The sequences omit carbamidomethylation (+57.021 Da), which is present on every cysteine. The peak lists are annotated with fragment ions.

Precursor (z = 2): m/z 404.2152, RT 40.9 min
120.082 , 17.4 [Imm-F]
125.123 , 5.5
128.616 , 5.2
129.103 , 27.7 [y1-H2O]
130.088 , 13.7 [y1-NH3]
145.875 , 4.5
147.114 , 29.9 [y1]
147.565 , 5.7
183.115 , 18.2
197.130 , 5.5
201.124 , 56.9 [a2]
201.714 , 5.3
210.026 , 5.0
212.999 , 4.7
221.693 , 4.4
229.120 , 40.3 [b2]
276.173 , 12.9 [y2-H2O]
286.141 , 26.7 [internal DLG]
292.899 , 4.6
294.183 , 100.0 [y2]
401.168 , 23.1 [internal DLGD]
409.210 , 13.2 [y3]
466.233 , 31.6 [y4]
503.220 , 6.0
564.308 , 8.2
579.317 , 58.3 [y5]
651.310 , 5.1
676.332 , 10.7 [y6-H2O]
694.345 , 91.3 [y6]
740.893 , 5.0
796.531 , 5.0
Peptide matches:
1. IDLGDFK - 99%
Modified residues: none | Chemical formula: C37H58N8O12 | Calculated mass: 806.4174 Da | Error: -1.9 ppm | Intensity explained: 85% | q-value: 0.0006 | Protein match: Large ribosomal subunit protein eL6 (LOC113503104, A0A7E5WJ27) | Precursor neutral mass: 806.416 Da

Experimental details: organism=Trichoplusia ni. For digestion, trypsin was used. For these measurements the instrument was Orbitrap Exploris 480 and fragmentation was done by HCD.